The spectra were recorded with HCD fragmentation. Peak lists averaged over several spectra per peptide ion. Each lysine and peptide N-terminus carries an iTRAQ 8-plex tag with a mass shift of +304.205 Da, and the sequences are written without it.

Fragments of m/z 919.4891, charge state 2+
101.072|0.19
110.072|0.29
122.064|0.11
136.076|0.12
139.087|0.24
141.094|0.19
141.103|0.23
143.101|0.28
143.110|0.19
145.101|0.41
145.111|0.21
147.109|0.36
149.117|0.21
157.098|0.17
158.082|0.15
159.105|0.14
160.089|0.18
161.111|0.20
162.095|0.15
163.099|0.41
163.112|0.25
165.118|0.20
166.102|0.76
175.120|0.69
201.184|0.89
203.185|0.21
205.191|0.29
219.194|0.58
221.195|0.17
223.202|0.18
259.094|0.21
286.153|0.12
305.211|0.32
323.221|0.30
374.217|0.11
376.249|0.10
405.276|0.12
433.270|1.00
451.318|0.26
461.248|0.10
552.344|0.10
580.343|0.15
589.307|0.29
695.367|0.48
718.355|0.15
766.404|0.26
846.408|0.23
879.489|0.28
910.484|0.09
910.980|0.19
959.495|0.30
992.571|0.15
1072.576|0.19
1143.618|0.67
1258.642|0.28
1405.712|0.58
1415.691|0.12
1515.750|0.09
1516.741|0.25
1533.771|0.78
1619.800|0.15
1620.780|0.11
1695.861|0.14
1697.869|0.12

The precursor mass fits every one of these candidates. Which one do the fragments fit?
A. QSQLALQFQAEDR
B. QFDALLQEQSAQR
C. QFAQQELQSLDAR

Answer: B
Matched ions (b and y): 3 for A, 17 for B and 5 for C.

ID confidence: near certain, 99%
Interpreted peaks: 101.072 is imm Q | 175.120 is y1 | 286.153 is y2-NH3 | 305.211 is cleaved tag | 374.217 is y3 | 405.276 is a1 | 433.270 is b1 | 461.248 is y4 | 552.344 is a2 | 580.343 is b2 | 589.307 is y5 | 695.367 is b3 | 718.355 is y6 | 766.404 is b4 | 846.408 is y7 | 879.489 is b5 | 910.484 is parent-H2O++ | 910.980 is parent-NH3++ | 959.495 is y8 | 992.571 is b6 | 1072.576 is y9 | 1143.618 is y10 | 1258.642 is y11 | 1405.712 is y12